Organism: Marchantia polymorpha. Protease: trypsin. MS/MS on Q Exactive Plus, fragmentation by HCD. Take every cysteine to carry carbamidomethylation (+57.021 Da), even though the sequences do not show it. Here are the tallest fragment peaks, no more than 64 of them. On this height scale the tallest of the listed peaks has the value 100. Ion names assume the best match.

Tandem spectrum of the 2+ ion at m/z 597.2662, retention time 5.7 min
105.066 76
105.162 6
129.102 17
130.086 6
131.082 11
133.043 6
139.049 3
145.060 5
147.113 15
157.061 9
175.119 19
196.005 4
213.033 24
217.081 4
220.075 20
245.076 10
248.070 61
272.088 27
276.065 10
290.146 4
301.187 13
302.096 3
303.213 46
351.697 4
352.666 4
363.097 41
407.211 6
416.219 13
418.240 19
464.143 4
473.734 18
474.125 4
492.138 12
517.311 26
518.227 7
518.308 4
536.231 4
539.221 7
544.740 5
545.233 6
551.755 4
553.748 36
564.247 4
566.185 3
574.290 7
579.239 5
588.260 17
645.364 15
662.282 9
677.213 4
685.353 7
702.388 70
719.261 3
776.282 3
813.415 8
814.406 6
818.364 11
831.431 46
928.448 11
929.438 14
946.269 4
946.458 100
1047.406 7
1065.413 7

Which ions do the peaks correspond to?
129.10 -> y1-H2O; 130.09 -> y1-NH3; 133.04 -> immonium C(cam); 147.11 -> y1; 217.08 -> int. DE-CO; 220.08 -> a2; 245.08 -> int. DE; 248.07 -> b2; 276.07 -> int. CD; 302.10 -> int. DEG; 303.21 -> y2; 351.70 -> y6^2+; 363.10 -> b3; 407.21 -> y7-H2O^2+; 416.22 -> y7^2+; 418.24 -> y3; 464.14 -> a4; 473.73 -> y8^2+; 474.13 -> b4-H2O; 492.14 -> b4; 517.31 -> y4; 544.74 -> y9-H2O^2+; 545.23 -> y9-NH3^2+; 553.75 -> y9^2+; 588.26 -> parent-H2O^2+; 645.36 -> y5; 677.21 -> b6; 702.39 -> y6; 776.28 -> b7; 813.42 -> y7-H2O; 814.41 -> y7-NH3; 831.43 -> y7; 928.45 -> y8-H2O; 929.44 -> y8-NH3; 946.46 -> y8; 1047.41 -> b9

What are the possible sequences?
SCDEGQVDRK
How sure: very high
Other candidates: none found